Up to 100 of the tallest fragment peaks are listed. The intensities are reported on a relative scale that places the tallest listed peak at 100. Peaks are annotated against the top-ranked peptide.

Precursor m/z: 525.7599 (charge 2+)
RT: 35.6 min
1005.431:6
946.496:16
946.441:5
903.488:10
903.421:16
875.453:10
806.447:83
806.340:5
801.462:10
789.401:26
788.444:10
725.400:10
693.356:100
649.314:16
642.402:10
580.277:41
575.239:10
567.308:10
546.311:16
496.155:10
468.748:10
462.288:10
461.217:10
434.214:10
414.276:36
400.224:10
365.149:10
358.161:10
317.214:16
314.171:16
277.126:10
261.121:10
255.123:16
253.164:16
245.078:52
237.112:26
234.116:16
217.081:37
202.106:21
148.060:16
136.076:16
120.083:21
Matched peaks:
m/z 148.060: y1
m/z 580.277: y4
m/z 693.356: y5
m/z 806.447: y6
m/z 245.078: b2
m/z 358.161: b3
m/z 314.171: b5^2
m/z 788.444: y6-H2O
m/z 789.401: y6-NH3
m/z 217.081: a2
m/z 120.083: immonium F
Candidate sequences: {"DEIIRFEE": "98%"}
Calculated mass: 1049.5029 Da
Precursor mass error: +2.2 ppm
Intensity explained: 50%
Backbone bonds with an ion: 5 of 7
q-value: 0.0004
Order taken from the database: D1-E2, F6-E7

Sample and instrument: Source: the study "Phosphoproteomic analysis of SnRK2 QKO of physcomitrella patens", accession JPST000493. The sample: organism: Physcomitrella patens. The sample was digested using trypsin. The mass spectrometer used for acquisition was TripleTOF 5600.